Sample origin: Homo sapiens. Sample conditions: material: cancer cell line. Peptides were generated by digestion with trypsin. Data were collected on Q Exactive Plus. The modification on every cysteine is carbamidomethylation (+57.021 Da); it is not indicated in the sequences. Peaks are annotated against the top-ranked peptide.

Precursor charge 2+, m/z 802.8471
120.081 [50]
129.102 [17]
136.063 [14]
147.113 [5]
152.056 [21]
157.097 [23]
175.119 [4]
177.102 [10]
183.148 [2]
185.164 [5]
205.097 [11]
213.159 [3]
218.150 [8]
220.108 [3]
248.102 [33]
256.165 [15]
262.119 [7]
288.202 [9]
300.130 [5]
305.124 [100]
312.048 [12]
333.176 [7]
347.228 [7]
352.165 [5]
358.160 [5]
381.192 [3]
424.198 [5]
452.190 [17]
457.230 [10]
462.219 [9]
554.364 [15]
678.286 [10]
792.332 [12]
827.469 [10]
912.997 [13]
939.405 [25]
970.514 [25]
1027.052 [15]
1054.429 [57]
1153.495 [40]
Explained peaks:
| m/z | ion |
|---|---|
| 147.11 | y1 +K |
| 218.15 | y2 +A |
| 333.18 | y3 +D |
| 462.22 | y4 +E |
| 678.29 | y6 +SE |
| 792.33 | y7 +N |
| 939.41 | y8 +F |
| 1054.43 | y9 +D |
| 1153.50 | y10 +V |
| 248.10 | b2 +(carb)-GF |
| 305.12 | b3 +G |
| 452.19 | b4 +F |
| 129.10 | y1-H2O |
| 220.11 | a2 |
| 424.20 | a4 |
| 177.10 | int FG-CO |
| 205.10 | int FG |
| 262.12 | int FN |
| 352.17 | int FGF |
| 120.08 | F immonium |
Best hit: (carb)-GFGFVDFNSEEDAK (0.85)
Modified residues: carbamylation on the N-terminus | Chemical formula: C71H97N17O26 | Calculated monoisotopic mass: 1603.6791 Da | Bonds covered: 11 of 13 | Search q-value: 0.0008 | Source protein: Nucleolin (NCL, P19338) | Location: 611-624 | Species: Homo sapiens | Precursor neutral mass: 1603.680 Da